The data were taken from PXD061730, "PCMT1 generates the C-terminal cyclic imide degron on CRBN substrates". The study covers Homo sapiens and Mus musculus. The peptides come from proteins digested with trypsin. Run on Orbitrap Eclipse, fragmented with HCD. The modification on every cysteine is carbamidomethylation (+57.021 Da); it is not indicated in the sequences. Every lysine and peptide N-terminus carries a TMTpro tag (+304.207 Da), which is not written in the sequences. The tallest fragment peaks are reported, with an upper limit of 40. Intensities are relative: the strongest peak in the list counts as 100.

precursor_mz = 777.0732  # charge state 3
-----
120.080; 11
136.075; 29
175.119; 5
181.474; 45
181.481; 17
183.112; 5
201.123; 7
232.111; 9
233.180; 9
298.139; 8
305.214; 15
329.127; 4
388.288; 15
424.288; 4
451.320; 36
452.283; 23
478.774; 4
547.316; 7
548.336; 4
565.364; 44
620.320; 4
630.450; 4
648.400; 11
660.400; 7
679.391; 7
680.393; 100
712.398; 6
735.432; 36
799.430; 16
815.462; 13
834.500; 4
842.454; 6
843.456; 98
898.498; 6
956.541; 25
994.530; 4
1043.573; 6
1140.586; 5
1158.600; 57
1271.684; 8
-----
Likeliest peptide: FLDYLSDLCVSM(+15.99)NK - 0.99
PTMs: oxidation on M12
Molecular formula: C91[13C]14H167N19[15N]4O31S2
Calculated monoisotopic mass: 2328.1991 Da
Precursor error: -0.6 ppm
Backbone bonds with an ion: 12 of 13
Assigned peaks: 120.080 (F immonium); 136.075 (Y immonium); 183.112 (internal LS-H2O); 201.123 (internal LS); 305.214 (cleaved tag); 424.288 (a1); 451.320 (y1); 452.283 (b1); 548.336 (y2-NH3); 565.364 (b2); 648.400 (y3-CH4SO); 680.393 (b3); 712.398 (y3); 735.432 (y4-CH4SO); 799.430 (y4); 815.462 (a4); 834.500 (y5-CH4SO); 843.456 (b4); 898.498 (y5); 956.541 (b5); 994.530 (y6-CH4SO); 1043.573 (b6); 1140.586 (b7-H2O); 1158.600 (b7); 1271.684 (b8)